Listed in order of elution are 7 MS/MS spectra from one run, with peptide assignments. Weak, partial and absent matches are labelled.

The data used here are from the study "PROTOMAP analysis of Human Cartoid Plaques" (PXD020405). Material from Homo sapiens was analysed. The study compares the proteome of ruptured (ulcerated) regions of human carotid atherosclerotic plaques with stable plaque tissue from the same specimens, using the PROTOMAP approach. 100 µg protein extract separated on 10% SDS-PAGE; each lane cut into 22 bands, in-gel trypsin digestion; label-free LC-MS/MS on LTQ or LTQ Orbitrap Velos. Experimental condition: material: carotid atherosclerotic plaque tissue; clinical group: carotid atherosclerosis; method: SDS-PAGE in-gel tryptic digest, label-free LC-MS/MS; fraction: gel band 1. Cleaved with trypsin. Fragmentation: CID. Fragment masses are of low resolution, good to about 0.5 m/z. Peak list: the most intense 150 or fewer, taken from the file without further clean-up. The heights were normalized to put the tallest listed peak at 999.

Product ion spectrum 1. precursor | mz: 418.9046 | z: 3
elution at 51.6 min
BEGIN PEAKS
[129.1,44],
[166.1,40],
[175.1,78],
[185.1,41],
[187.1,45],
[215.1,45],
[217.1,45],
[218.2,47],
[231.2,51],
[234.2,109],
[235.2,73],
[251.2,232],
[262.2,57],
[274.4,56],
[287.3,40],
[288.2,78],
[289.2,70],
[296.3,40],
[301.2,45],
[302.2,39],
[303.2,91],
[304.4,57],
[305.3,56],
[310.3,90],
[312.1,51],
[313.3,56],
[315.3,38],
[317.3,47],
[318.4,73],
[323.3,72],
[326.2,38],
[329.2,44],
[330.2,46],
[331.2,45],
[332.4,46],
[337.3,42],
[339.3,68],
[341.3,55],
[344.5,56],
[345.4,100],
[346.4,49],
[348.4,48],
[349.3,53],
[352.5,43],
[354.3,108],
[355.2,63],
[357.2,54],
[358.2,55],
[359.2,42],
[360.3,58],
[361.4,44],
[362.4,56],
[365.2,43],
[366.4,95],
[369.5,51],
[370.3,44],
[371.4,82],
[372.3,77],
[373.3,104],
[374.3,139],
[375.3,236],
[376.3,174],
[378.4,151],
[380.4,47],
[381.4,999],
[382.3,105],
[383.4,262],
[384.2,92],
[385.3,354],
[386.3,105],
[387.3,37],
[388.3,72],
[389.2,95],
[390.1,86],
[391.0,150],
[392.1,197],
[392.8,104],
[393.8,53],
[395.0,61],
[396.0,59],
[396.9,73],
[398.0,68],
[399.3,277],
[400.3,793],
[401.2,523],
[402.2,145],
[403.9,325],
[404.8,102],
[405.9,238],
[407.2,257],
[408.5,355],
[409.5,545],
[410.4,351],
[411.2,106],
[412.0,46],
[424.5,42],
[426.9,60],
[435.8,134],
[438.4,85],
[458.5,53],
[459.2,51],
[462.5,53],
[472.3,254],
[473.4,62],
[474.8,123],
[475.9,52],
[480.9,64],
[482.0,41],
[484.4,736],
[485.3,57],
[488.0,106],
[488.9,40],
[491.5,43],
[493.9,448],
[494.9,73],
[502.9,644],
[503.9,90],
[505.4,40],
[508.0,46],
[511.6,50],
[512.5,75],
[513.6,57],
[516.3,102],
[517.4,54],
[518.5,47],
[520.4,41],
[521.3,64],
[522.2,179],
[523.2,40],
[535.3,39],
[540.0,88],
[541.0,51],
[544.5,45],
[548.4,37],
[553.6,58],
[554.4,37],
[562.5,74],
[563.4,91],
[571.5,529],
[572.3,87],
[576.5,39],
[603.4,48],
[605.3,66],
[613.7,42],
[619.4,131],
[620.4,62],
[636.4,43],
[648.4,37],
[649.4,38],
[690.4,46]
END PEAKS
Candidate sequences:
1. IHE[Carbamidomethyl]KAFSPLR - 50%
2. IHEK[Carbamidomethyl]AFSPLR - 25%
Assignments for the leading candidate: 175.1 y1, 251.2 b2, 288.2 y2, 381.4 y9(3+), 385.3 y3, 386.3 y3+i, 435.8 b7(2+), 472.3 y4, 473.4 y4+i, 484.4 b8(2+), 502.9 y8(2+), 571.5 y9(2+), 619.4 y5, 620.4 y5+i, 636.4 b5, 690.4 y6

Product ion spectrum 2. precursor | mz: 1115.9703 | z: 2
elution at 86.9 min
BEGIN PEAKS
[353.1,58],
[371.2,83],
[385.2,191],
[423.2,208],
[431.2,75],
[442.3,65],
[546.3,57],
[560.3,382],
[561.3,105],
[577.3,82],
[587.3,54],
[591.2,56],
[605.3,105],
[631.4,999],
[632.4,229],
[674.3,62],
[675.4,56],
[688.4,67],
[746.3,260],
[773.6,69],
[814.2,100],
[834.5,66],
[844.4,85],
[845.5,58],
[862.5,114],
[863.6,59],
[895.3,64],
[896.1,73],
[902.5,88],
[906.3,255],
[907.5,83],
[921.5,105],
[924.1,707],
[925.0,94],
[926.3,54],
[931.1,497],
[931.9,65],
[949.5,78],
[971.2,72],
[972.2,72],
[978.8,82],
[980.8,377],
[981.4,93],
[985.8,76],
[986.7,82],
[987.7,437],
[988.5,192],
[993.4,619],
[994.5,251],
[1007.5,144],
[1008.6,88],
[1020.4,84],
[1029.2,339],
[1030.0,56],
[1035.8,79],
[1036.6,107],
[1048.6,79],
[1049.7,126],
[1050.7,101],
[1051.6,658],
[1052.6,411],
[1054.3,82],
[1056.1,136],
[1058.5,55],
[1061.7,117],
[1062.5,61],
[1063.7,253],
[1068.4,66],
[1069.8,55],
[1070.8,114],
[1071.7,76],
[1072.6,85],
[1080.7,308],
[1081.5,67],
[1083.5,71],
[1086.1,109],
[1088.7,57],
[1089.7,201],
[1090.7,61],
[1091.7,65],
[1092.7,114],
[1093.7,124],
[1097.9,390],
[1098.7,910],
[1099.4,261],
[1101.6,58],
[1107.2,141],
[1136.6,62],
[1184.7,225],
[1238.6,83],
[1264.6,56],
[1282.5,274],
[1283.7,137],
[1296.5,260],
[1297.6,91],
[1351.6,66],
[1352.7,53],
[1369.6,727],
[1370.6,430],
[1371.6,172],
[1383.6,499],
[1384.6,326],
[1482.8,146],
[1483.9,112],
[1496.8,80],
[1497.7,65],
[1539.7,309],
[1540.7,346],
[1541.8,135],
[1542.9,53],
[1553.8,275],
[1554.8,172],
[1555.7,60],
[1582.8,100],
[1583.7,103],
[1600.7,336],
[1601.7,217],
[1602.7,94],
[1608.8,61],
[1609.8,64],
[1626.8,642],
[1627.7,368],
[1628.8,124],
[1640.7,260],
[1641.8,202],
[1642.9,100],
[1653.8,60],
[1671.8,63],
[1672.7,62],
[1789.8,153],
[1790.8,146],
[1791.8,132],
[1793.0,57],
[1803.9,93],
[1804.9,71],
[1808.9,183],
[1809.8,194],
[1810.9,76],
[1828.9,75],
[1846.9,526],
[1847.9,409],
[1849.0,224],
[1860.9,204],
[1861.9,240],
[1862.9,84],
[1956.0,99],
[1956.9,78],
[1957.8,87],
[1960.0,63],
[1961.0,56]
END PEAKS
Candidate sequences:
1. C[Propionamide]PIGYSGLSC[Carbamidomethyl]ESC[Carbamidomethyl]DAHFTR - 75%
Assignments: 385.2 b3, 423.2 y3, 442.3 b4, 560.3 y4, 561.3 y4+i, 577.3 a5, 587.3 b5-H2O, 605.3 b5, 631.4 y5, 632.4 y5+i, 746.3 y6, 814.2 y14(2+), 834.5 a8, 844.4 b8-H2O, 862.5 b8, 863.6 b8+i, 906.3 y7, 907.5 y7+i, 921.5 a9, 924.1 y16(2+), 949.5 b9, 980.8 y17(2+), 993.4 y8, 994.5 y8+i, 1029.2 y18(2+) or b18(2+), 1107.2 p-H2O(2+), 1238.6 b11, 1264.6 y10-H2O, 1282.5 y10, 1283.7 y10+i, 1351.6 y11-H2O, 1369.6 y11, 1370.6 y11+i, 1539.7 y13, 1540.7 y13+i, 1600.7 b14, 1601.7 b14+i, 1608.8 y14-H2O, 1609.8 y14-H2O+i, 1626.8 y14, 1627.7 y14+i, 1653.8 b15-H2O, 1671.8 b15, 1672.7 b15+i, 1789.8 y15, 1790.8 y15+i, 1808.9 b16, 1809.8 b16+i, 1828.9 y16-H2O, 1846.9 y16, 1847.9 y16+i, 1960.0 y17, 1961.0 y17+i

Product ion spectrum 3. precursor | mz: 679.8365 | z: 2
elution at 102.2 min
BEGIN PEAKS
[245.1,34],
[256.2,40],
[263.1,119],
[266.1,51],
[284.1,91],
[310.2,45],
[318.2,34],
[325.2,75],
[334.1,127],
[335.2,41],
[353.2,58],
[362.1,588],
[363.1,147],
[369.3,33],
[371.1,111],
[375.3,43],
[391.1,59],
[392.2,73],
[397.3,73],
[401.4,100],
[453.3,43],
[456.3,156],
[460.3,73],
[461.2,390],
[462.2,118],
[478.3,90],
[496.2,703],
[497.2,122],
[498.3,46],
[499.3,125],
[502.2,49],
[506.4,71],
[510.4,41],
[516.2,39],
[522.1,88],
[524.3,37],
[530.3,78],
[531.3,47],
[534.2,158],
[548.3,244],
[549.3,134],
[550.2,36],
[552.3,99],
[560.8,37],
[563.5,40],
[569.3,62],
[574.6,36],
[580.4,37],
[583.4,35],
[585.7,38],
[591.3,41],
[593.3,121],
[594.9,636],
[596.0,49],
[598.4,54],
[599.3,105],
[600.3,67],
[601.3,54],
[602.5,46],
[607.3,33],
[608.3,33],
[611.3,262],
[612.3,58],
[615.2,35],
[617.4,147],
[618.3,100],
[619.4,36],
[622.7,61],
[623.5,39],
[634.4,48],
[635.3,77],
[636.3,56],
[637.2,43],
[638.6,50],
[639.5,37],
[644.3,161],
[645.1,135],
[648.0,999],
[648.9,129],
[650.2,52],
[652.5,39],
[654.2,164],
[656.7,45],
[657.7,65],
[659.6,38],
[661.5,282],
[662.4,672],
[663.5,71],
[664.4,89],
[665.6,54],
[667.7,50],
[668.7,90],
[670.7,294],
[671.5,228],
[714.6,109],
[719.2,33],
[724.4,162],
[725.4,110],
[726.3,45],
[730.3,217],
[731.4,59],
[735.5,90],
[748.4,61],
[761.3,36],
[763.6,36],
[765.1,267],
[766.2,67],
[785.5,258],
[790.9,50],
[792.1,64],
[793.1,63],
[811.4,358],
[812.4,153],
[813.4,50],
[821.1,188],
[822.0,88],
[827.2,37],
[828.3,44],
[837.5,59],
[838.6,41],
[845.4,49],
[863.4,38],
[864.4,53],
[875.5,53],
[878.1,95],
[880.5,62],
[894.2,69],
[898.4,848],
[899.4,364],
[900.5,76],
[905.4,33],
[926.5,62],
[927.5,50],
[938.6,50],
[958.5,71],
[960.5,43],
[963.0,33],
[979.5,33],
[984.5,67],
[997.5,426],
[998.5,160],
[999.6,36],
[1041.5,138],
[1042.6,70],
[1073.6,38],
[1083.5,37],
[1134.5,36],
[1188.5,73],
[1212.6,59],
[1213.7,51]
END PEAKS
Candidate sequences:
1. [Formyl]-SFVVSSLDPDHK - 80%
Assignments: 245.1 b2-H2O, 263.1 b2, 284.1 y2, 334.1 a3, 362.1 b3, 363.1 b3+i, 461.2 b4, 462.2 b4+i, 496.2 y4, 497.2 y4+i, 499.3 y9(2+), 530.3 b5-H2O, 548.3 b5, 611.3 y5, 612.3 y5+i, 617.4 b6-H2O, 635.3 b6, 724.4 y6, 730.3 b7-H2O, 731.4 b7-H2O+i, 748.4 b7, 811.4 y7, 812.4 y7+i, 845.4 b8-H2O, 863.4 b8, 898.4 y8, 899.4 y8+i, 960.5 b9, 979.5 y9-H2O, 997.5 y9, 998.5 y9+i, 1212.6 b11, 1213.7 b11+i

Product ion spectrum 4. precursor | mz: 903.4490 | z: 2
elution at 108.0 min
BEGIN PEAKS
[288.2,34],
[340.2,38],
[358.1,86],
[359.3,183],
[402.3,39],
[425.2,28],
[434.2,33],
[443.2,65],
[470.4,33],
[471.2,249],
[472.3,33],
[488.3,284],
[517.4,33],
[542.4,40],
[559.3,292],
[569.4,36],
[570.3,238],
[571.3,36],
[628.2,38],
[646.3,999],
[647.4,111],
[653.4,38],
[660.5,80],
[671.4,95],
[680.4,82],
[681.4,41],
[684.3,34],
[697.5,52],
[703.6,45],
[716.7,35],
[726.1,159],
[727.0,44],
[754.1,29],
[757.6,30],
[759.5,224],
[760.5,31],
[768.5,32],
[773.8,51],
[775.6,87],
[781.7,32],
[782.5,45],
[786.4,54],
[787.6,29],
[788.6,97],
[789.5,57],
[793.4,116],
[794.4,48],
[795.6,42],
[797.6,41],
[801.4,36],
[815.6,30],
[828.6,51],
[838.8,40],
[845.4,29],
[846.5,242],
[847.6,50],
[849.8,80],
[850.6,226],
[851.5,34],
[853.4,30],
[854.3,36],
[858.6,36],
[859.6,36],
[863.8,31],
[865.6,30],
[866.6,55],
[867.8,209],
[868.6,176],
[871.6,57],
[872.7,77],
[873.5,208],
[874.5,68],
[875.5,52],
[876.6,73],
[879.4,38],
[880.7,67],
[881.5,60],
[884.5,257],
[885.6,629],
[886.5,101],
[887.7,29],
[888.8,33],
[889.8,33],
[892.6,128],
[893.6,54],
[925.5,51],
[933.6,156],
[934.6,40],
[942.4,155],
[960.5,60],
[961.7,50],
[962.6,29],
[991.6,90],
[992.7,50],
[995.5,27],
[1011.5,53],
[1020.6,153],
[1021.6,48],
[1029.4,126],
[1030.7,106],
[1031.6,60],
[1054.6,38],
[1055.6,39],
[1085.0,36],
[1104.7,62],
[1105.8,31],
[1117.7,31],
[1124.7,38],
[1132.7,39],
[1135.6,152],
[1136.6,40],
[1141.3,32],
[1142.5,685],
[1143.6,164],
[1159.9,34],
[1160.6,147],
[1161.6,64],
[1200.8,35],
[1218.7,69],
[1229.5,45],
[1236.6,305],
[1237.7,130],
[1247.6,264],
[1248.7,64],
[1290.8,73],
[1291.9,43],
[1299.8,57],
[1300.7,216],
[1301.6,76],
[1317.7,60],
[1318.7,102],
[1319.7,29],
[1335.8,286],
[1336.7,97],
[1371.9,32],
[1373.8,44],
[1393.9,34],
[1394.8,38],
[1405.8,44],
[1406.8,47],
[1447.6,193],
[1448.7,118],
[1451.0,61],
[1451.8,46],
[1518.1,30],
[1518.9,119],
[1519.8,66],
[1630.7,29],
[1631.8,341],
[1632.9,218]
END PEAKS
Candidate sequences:
1. [Formyl]-SQNIVTDSSSLSAEAIR - 90%
Chemical formula: C73H124N22O31
Theoretical neutral mass: 1804.8803 Da
Stretches of unproven order: S1-N3
Assignments: 288.2 y2, 340.2 b3-H2O, 358.1 b3, 359.3 y3, 443.2 a4, 471.2 b4, 472.3 b4+i, 488.3 y4, 559.3 y5, 570.3 b5, 571.3 b5+i, 646.3 y6, 647.4 y6+i, 653.4 b6-H2O, 671.4 b6, 759.5 y7, 760.5 y7+i, 768.5 b7-H2O, 786.4 b7, 828.6 y8-H2O, 846.5 y8, 847.6 y8+i, 873.5 b8, 874.5 b8+i, 933.6 y9, 934.6 y9+i, 942.4 b9-H2O, 960.5 b9, 1020.6 y10, 1021.6 y10+i, 1029.4 b10-H2O, 1135.6 y11, 1136.6 y11+i, 1142.5 b11-H2O, 1160.6 b11, 1161.6 b11+i, 1218.7 y12-H2O, 1236.6 y12, 1237.7 y12+i, 1247.6 b12, 1248.7 b12+i, 1300.7 b13-H2O, 1317.7 y13-H2O, 1318.7 b13, 1319.7 b13+i, 1335.8 y13, 1336.7 y13+i, 1447.6 b14, 1448.7 b14+i, 1518.9 b15, 1519.8 b15+i, 1631.8 b16, 1632.9 b16+i

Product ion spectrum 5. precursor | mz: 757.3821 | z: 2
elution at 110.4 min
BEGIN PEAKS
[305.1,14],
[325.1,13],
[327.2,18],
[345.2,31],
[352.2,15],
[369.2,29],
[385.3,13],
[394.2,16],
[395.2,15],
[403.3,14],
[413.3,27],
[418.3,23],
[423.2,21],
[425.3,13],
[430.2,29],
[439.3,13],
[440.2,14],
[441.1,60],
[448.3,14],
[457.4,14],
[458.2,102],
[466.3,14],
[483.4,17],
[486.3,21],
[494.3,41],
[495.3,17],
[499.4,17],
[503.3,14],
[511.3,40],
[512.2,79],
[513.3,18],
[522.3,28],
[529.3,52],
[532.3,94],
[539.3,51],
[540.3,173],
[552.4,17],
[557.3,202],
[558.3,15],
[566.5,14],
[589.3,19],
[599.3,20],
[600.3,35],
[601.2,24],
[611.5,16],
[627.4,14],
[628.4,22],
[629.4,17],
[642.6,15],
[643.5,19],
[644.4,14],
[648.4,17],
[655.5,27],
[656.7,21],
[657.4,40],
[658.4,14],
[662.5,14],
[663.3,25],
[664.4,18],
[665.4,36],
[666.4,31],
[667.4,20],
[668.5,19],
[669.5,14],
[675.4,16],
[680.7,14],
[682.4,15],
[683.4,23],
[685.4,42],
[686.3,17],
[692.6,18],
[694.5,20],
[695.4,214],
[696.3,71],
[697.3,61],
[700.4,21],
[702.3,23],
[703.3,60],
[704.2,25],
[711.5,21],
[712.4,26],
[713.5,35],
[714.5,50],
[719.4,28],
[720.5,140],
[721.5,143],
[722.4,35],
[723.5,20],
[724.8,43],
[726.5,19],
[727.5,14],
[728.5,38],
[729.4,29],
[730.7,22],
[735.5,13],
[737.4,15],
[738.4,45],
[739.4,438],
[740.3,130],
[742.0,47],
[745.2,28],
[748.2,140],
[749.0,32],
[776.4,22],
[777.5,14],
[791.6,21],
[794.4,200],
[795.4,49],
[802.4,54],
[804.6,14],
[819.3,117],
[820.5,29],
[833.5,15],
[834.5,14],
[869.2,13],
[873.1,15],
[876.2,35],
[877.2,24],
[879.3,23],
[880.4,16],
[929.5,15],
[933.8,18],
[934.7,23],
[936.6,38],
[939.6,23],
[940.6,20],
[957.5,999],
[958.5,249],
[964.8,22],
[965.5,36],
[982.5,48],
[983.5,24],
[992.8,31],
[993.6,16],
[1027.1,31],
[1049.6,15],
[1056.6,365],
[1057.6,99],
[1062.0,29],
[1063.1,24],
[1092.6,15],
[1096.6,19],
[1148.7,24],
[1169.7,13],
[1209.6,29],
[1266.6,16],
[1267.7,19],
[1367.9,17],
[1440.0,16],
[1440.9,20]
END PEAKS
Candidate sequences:
1. NDN[Deamidated]LVYVYNLGTK - 90%
2. N[Deamidated]DNLVYVYNLGTK - 5%
Chemical formula: C68H104N16O23
Theoretical neutral mass: 1512.7460 Da
Stretches of unproven order: D2-N3, G11-K13
Assignments for the leading candidate: 345.2 b3, 418.3 y4, 430.2 a4, 441.1 b4-NH3, 458.2 b4, 529.3 a5, 532.3 y5, 539.3 b5-H2O, 540.3 b5-NH3, 557.3 b5, 558.3 b5+i, 695.4 y6, 696.3 y6+i, 700.4 y12(2+), 702.3 b6-H2O, 703.3 b6-NH3, 704.2 b6-NH3+i, 720.5 b6, 748.2 p-H2O(2+), 776.4 y7-H2O, 777.5 y7-H2O+i, 794.4 y7, 795.4 y7+i, 802.4 b7-NH3, 819.3 b7, 820.5 b7+i, 939.6 y8-H2O, 957.5 y8, 958.5 y8+i, 965.5 b8-NH3, 982.5 b8, 983.5 b8+i, 1056.6 y9, 1057.6 y9+i, 1209.6 b10

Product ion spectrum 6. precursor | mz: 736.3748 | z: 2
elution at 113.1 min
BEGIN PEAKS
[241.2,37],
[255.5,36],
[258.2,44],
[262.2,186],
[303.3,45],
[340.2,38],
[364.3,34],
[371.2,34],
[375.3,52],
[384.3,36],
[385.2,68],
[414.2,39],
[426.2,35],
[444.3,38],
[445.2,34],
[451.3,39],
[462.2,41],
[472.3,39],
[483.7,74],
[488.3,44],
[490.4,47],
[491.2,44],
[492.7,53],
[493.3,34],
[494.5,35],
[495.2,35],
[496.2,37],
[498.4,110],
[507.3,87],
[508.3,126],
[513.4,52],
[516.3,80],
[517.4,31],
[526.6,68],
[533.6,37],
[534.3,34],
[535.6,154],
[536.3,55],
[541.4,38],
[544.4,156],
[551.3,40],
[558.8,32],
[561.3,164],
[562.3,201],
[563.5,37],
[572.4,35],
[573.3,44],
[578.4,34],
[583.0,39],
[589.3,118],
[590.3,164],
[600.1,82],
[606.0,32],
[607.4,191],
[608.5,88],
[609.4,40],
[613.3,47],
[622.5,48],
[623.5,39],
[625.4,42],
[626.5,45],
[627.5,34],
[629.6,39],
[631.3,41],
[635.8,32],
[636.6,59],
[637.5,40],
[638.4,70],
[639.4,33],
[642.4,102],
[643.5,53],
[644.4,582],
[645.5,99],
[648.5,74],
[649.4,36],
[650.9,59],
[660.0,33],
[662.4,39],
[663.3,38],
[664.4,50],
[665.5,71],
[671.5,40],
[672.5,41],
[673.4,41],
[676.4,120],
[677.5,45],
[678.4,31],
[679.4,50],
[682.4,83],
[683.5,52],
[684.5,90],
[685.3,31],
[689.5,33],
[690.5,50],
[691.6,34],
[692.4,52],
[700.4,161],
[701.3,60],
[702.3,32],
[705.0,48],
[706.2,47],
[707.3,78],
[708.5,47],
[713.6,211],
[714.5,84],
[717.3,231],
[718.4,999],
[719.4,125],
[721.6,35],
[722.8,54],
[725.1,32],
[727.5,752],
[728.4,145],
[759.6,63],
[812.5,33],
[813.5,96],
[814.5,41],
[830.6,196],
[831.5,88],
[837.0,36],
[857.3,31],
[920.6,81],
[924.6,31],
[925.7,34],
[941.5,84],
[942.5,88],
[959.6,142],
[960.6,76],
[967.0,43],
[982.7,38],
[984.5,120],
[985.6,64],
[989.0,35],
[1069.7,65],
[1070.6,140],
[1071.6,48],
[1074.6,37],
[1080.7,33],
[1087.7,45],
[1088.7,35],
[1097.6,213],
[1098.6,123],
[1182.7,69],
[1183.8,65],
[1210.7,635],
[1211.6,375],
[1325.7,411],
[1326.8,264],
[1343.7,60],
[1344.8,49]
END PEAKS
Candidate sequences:
1. [Formyl]-NLEQEADRLIDK - 85%
Chemical formula: C61H102N18O24
Theoretical neutral mass: 1470.7314 Da
Stretches of unproven order: N1-E3
Assignments: 262.2 y2, 375.3 y3, 385.2 b3, 488.3 y4, 495.2 b4-H2O, 496.2 b4-NH3, 513.4 b4, 544.4 y9(2+), 600.1 y10-H2O(2+), 642.4 b5, 643.5 b5+i, 644.4 y5, 645.5 y5+i, 727.5 p-H2O(2+), 759.6 y6, 812.5 y7-H2O, 813.5 y7-NH3, 814.5 y7-NH3+i, 830.6 y7, 831.5 y7+i, 959.6 y8, 960.6 y8+i, 984.5 b8, 985.6 b8+i, 1087.7 y9, 1088.7 y9+i, 1097.6 b9, 1098.6 b9+i, 1210.7 b10, 1211.6 b10+i, 1325.7 b11, 1326.8 b11+i

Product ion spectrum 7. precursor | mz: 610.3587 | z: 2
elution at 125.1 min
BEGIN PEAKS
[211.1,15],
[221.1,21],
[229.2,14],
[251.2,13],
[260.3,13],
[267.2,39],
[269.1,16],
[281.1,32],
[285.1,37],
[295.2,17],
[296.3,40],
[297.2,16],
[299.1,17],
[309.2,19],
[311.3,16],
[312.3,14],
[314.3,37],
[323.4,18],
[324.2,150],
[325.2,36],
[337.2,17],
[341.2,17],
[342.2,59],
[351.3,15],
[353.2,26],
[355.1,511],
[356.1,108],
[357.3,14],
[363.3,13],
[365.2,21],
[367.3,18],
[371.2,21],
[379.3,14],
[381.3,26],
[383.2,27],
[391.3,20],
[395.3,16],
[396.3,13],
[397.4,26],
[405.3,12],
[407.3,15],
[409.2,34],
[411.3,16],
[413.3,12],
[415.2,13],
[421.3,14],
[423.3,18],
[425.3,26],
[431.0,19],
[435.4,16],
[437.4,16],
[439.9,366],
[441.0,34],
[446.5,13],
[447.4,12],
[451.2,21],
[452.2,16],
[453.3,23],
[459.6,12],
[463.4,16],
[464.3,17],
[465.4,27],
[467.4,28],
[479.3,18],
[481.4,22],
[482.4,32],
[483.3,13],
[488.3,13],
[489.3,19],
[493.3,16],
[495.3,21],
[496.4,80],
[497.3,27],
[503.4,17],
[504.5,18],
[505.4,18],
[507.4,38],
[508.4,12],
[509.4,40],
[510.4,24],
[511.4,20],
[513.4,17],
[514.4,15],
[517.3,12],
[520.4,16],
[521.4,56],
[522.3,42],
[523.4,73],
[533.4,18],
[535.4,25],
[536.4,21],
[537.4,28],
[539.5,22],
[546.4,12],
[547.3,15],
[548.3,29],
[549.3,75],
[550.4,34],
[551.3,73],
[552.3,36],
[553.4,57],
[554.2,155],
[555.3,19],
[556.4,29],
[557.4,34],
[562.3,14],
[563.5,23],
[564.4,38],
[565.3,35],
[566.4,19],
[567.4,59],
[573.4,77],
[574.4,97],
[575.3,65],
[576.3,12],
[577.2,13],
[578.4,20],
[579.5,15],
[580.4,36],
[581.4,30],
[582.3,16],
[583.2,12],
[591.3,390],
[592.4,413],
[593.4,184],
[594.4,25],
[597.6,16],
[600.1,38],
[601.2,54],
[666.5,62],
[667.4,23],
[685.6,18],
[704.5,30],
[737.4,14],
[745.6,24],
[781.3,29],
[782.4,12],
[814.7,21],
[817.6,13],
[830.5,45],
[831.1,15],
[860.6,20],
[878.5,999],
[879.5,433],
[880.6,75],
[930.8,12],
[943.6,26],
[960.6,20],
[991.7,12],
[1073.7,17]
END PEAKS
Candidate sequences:
1. [Formyl]-ISIPDVGLHLK - 80%
Assignments: 314.3 a3, 324.2 b3-H2O, 342.2 b3, 397.4 y3, 439.9 y8(2+), 510.4 y4, 554.2 b5, 555.3 b5+i, 567.4 y5, 666.5 y6, 667.4 y6+i, 878.5 y8, 879.5 y8+i